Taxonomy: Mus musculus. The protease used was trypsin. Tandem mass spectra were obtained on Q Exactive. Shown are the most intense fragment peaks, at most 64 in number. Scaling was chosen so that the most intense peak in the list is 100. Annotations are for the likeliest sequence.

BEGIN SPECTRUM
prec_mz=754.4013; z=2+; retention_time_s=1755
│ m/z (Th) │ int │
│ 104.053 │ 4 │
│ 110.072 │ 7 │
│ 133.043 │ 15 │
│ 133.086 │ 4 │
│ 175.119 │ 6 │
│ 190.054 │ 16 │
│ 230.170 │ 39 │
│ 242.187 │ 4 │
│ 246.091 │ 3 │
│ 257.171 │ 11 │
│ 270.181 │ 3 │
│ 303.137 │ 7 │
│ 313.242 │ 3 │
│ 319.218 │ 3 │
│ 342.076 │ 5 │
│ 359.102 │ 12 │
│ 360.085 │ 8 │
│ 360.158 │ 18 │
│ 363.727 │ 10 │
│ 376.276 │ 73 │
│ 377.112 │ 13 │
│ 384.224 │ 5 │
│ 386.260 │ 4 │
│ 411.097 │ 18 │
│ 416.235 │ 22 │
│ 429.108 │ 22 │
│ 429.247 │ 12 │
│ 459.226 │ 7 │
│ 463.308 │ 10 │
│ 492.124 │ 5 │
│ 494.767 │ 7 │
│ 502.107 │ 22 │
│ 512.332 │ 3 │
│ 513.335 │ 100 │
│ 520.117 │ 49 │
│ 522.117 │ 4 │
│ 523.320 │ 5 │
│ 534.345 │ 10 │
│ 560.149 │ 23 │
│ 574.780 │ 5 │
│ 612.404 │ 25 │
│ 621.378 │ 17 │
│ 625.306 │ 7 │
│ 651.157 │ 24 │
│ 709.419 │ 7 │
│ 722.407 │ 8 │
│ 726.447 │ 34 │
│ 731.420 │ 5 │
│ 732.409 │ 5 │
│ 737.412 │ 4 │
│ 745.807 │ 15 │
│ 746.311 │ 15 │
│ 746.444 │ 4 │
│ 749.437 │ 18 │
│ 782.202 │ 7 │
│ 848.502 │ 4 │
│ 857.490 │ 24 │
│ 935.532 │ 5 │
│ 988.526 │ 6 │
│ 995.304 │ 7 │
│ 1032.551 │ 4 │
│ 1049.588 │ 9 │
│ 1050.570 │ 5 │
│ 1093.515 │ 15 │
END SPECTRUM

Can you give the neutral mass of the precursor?
The value is 1506.788 Da, the product of (m/z − 1.00728) and 2.

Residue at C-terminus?
K, lysine.

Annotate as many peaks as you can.
376.276 is y1, 463.308 is y2, 534.345 is y3, 621.378 is y4, 749.437 is y5, 848.502 is y6, 935.532 is y7, 1049.588 is y8, 190.054 is b1, 303.137 is b2, 360.158 is b3, 459.226 is b4, 731.420 is y5-H2O, 732.409 is y5-NH3, 1032.551 is y8-NH3, 722.407 is precursor-CH4SO^2+, 270.181 is IGV internal, 384.224 is IGVN internal, 104.053 is Imm-M, 230.170 is whole tag

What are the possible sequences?
[+42.0106]-M[+15.9949]IGVNSVQSASK[+229.1629]
Est. probability: 99%
Competing matches: none